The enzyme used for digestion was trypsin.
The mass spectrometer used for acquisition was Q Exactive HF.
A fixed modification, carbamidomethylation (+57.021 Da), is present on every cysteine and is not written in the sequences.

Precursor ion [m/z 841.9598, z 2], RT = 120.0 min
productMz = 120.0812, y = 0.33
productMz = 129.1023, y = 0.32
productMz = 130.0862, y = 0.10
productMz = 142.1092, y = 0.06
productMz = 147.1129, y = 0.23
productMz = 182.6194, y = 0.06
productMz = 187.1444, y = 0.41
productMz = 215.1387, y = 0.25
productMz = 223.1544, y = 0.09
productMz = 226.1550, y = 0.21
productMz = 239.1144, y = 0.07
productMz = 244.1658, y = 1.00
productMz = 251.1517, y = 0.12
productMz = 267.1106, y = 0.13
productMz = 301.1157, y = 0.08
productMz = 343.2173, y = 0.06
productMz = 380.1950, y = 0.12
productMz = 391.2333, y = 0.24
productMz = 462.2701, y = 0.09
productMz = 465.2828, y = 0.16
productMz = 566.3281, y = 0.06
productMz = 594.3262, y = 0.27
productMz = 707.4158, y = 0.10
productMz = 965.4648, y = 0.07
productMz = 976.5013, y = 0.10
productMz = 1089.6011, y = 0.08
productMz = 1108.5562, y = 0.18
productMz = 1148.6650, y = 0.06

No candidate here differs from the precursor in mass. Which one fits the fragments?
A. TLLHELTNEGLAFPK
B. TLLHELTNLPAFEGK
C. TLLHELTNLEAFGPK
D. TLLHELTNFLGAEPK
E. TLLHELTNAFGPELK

Choice A, TLLHELTNEGLAFPK.

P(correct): 99%
Assigned peaks:
imm. F 120.0812
y1-H2O 129.1023
y1-NH3 130.0862
y1 147.1129
a2 187.1444
b2 215.1387
int(LH-CO) 223.1544
y2-H2O 226.1550
int(HE-CO) 239.1144
y2 244.1658
int(LH) 251.1517
int(HE) 267.1106
int(NEG) 301.1157
int(LHE) 380.1950
y3 391.2333
y4 462.2701
b4 465.2828
a5 566.3281
b5 594.3262
b6 707.4158
y9 976.5013
y10 1089.6011
b10 1108.5562